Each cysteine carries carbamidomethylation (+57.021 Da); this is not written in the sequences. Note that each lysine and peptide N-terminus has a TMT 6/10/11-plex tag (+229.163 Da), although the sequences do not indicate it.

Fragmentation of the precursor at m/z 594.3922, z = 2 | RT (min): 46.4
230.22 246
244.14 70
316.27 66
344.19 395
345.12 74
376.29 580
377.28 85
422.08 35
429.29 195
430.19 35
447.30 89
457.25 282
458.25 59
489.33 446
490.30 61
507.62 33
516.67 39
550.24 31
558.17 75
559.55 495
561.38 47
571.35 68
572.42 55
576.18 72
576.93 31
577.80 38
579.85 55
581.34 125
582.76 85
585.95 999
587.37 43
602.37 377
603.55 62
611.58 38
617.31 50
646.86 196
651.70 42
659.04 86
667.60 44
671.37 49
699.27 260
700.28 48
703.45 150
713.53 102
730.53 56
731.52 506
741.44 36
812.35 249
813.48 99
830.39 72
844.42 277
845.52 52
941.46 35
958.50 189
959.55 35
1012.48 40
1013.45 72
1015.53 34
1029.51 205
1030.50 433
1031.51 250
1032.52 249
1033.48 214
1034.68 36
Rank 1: DLAGLLK (0.35); DIAGLLK (0.35); DLIGIAK (0.20); DLLGALK (0.05)
Neutral mass: 1186.770 Da
Explained peaks, assuming the first: 376.29 (y1+); 489.33 (y2+); 602.37 (y3+); 699.27 (b5+); 812.35 (b6+); 813.48 (b6+ M+1); 377.28 (y1+ M+1); 603.55 (y3+ M+1); 490.30 (y2+ M+1); 730.53 (y5+); 671.37 (a5+); 700.28 (b5+ M+1)

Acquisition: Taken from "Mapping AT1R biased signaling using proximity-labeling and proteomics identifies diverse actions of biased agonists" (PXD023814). Source organism: Homo sapiens. Doxycycline-induced AT1R-APEX cells, biotin-phenol/H2O2 labeling, TCA precipitation, streptavidin enrichment, LysC/trypsin on-bead digestion, SL-TMT labeling and pooling, Sep-Pak C18; Orbitrap Fusion / Fusion Lumos LC-MS/MS. The sample: material: cells (streptavidin-enriched proximity-labeled proteins); genotype: doxycycline-inducible AT1R-APEX overexpression; extract: biotin-streptavidin enrichment; method: TMT multiplexed labeling, Orbitrap. Proteins were proteolysed with trypsin. Tandem mass spectra were obtained by CID. MS2 resolution: low (0.5 m/z tolerance).